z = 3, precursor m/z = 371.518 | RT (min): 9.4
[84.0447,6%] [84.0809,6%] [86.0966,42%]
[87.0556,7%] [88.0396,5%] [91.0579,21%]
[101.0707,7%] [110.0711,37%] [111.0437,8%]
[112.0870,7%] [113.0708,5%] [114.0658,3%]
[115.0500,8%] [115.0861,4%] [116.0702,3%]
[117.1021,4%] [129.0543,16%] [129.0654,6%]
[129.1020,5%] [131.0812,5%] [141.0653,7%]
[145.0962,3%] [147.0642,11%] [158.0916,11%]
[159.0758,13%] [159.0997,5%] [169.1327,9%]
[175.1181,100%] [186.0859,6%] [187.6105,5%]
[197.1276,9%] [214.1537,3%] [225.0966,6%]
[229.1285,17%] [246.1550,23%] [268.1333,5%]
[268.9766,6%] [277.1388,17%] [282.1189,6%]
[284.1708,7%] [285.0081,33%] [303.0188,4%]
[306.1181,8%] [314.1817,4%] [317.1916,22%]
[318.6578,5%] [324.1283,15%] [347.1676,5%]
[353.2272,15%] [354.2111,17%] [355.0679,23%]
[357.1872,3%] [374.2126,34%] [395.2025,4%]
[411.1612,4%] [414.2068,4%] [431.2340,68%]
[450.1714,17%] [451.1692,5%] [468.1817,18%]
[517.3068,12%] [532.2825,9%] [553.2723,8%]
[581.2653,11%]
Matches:
- DAHSGLTGGAAR 0.99
Chemical formula: C44H73N17O17 | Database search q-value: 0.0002 | Source protein: Putative Peptidase M20 (NITMOv2_4593, A0A0K2GJ51) | Residues: 210-221
Peaks accounted for:
m/z 175.1181: y1
m/z 431.2340: y5
m/z 86.0966: imm(L/I)
m/z 110.0711: imm(H)
m/z 374.2126: y4
m/z 246.1550: y2
m/z 317.1916: y3
m/z 468.1817: b5
m/z 229.1285: y2-NH3
m/z 450.1714: b5-H2O
m/z 324.1283: b3
m/z 159.0758: a2
m/z 581.2653: b6
m/z 158.0916: y1-NH3
m/z 532.2825: y6
m/z 306.1181: b3-H2O
m/z 115.0500: internal GG
m/z 553.2723: a6
m/z 101.0707: internal GA-CO
m/z 112.0870: imm(R-NH3)
m/z 87.0556: internal GG-CO
m/z 225.0966: internal HS
m/z 129.0654: internal GA
m/z 186.0859: internal GGA
m/z 282.1189: internal HSG
m/z 88.0396: a1
m/z 187.6105: y4(2+)
m/z 159.0997: y3(2+)
m/z 411.1612: b4
m/z 414.2068: y5-NH3
m/z 314.1817: y7-H2O(2+)
m/z 395.2025: internal HSGL
m/z 357.1872: y4-NH3

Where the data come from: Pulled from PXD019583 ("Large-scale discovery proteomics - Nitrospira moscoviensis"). The material is from Nitrospira moscoviensis. Proteolytic enzyme: trypsin. Acquisition was done on Q Exactive.